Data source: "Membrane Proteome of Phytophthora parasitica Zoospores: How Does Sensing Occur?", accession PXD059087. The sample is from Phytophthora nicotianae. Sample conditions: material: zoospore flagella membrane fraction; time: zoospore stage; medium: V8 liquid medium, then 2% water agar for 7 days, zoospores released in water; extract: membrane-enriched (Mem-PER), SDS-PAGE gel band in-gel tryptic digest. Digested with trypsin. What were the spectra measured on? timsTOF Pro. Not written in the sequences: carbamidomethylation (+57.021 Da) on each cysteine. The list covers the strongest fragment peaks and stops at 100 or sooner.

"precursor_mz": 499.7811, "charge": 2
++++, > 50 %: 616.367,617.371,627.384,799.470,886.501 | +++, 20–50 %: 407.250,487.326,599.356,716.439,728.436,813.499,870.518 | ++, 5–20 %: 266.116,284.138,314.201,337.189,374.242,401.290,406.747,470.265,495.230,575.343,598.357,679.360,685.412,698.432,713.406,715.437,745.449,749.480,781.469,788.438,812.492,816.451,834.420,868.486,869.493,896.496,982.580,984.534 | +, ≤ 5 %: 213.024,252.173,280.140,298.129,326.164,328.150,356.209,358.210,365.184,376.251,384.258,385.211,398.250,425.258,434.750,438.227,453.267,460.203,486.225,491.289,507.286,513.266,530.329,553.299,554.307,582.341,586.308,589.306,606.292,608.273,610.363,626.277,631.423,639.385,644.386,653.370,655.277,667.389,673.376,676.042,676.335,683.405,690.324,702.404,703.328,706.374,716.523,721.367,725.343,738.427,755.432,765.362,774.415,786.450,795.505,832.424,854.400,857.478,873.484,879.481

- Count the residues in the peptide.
  It has 9 residues.

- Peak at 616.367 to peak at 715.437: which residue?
  They sit 99.070 apart, and that matches valine (V) (residue mass 99.068).

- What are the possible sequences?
  EGPVEINLK (prob. 99%)

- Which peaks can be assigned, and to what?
  y3 at 374.242 | y4 at 487.326 | y5 at 616.367 | y6 at 715.437 | y7 at 812.492 | y7 2+ at 406.747 | y5-H2O at 598.357 | b3-H2O at 266.116 | b4-H2O at 365.184
Probably mixed in: ISATPEILR (2+), giving y3 at 401.290 | b5 at 470.265 | y4 at 530.329 | y5 at 627.384 | y6 at 728.436 | y7 at 799.470 | y8 at 886.501